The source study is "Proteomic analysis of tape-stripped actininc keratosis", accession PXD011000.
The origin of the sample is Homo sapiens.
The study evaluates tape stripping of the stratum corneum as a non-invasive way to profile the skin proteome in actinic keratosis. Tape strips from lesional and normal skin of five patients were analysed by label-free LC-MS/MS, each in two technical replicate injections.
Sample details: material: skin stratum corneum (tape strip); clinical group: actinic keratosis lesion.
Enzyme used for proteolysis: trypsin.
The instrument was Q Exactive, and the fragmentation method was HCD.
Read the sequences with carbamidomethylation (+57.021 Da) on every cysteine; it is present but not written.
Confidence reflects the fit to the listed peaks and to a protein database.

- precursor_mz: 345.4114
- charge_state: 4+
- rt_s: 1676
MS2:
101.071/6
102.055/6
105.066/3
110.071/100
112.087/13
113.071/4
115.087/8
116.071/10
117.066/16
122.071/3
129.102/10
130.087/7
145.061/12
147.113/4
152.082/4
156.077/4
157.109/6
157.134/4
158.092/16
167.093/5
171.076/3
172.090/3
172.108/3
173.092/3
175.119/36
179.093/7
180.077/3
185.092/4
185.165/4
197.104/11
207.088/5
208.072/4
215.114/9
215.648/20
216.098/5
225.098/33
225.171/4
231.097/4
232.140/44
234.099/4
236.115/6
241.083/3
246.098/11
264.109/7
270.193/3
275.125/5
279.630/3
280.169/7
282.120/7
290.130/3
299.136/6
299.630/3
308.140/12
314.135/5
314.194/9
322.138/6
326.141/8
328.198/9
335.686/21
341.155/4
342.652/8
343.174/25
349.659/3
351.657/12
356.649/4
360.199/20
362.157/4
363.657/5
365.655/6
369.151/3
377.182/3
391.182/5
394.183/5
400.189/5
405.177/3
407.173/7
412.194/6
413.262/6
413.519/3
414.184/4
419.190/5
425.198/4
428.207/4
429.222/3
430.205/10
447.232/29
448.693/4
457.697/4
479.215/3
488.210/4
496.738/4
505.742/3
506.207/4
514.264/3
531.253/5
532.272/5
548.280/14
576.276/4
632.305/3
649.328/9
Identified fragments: 175.119 y1+ | 232.140 y2+ | 360.199 y3+ | 447.232 y4+ | 548.280 y5+ | 649.328 y6+ | 505.742 y9++ | 412.194 y11+++ | 145.061 b2+ | 369.151 b4+ | 506.207 b5+ | 365.655 b7++ | 157.109 y1-H2O+ | 158.092 y1-NH3+ | 215.114 y2-NH3+ | 343.174 y3-NH3+ | 172.090 y3-NH3++ | 429.222 y4-H2O+ | 430.205 y4-NH3+ | 531.253 y5-NH3+ | 632.305 y6-NH3+ | 428.207 y8-H2O++ | 496.738 y9-H2O++ | 356.649 b7-H2O++ | 407.173 b8-H2O++ | 457.697 b9-H2O++ | 117.066 a2+ | 341.155 precursor-NH3++++ | 197.104 int. SH-CO | 207.088 int. SH-H2O | 216.098 int. SQ | 225.098 int. SH | 264.109 int. GSH-H2O | 275.125 int. HH | 282.120 int. GSH | 362.157 int. SHH | 101.071 immonium Q | 110.071 immonium H | 112.087 immonium R-NH3
What it could be:
  SGSHHSHTTSQGR, confident
Molecular formula: C53H83N23O21
Calculated mass: 1377.6134 Da
Backbone bonds with an ion: 9 of 12
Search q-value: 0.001
Taxon: Homo sapiens
Precursor neutral mass: 1377.616 Da
Termini: one end was not made by the enzyme
Order taken from the database: S1-G2, S3-H4, S6-H7